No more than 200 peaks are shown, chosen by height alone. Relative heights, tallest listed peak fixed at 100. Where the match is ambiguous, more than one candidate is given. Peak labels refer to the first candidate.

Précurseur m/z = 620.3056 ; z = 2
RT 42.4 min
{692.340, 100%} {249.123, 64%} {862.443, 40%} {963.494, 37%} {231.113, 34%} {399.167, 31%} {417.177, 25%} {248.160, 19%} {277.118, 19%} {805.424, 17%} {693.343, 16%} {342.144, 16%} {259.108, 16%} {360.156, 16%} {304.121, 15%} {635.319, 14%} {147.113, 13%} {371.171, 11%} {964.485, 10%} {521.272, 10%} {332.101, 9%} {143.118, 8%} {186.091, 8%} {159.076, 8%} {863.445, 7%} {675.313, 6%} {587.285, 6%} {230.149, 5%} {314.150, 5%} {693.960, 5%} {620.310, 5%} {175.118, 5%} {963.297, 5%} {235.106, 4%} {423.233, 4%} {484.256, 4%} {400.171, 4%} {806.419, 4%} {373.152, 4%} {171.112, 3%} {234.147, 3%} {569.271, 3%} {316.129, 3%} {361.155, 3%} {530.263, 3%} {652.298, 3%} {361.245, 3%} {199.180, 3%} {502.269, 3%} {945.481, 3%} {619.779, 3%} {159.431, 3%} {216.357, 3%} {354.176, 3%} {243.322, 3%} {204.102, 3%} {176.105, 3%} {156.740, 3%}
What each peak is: y1 at 147.113, y2 at 248.160, y3 at 361.245, y4 at 521.272, y5 at 635.319, y6 at 692.340, y7 at 805.424, y8 at 862.443, y9 at 963.494, b2 at 277.118, y2-H2O at 230.149, y6-NH3 at 675.313, y9-H2O at 945.481, b2-H2O at 259.108, b3-H2O at 360.156, b4-H2O at 417.177, b5-H2O at 530.263, b6-H2O at 587.285, a2 at 249.123, parent^2+ at 620.310, int GL-CO at 143.118, int TG at 159.076, int GL at 171.112, int GNC[+57.0215] at 332.101, y6 iso1 at 693.343, y8 iso1 at 863.445
Best candidate: EFTGLGNC[+57.0215]ITK
ID confidence: 0.99
Monoisotopic mass: 1238.5965 Da
Precursor mass error: +0.1 ppm
Explained intensity: 69%
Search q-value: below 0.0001
Neutral mass: 1238.597 Da
Order not shown by the fragments: E1-F2

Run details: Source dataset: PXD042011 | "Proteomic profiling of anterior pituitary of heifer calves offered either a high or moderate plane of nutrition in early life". The biological source of the sample is Bos taurus. Proteolytic enzyme: trypsin. Spectra from Q Exactive HF, fragmentation method HCD.